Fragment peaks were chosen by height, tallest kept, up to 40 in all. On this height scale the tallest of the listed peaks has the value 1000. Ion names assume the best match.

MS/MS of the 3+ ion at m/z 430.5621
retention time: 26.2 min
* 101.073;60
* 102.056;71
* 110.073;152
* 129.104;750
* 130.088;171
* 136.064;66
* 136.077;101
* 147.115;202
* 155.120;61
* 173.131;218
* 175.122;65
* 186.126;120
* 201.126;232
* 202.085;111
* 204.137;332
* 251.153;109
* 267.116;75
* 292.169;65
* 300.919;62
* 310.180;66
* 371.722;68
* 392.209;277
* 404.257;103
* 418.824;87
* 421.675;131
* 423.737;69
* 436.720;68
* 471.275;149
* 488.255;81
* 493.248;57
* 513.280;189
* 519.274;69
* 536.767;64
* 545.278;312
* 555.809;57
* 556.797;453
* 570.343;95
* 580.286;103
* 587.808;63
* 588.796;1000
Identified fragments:
147.115	y_1+
204.137	y_2+
423.737	y_7++
488.255	y_8++
545.278	y_9++
588.796	y_10++
201.126	b_2+
129.104	y_1-H2O+
130.088	y_1-NH3+
186.126	y_2-H2O+
513.280	y_9-CH4SO++
536.767	y_9-NH3++
556.797	y_10-CH4SO++
580.286	y_10-NH3++
173.131	a_2+
202.085	internal SN
102.056	immonium E
Interpretation: LSNEERPLM[+15.9949]GK - near certain
Modifications: oxidation on M9
Molecular formula: C53H92N16O19S
Error: +15.4 ppm
Cleavages seen: 6 of 10
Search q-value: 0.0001
Organism: Brochothrix thermosphacta

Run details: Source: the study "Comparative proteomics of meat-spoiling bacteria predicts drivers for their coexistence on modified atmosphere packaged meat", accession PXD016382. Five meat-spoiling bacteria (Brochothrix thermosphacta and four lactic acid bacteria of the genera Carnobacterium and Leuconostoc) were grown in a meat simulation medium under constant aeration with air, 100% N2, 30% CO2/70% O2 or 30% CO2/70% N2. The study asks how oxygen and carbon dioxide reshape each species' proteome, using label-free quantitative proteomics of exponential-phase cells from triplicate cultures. Sample details: material: bacterial cells; medium: meat simulation medium; time: exponential growth phase. Proteins were digested with trypsin. Precursors were fragmented using HCD; instrument: Q Exactive HF-X.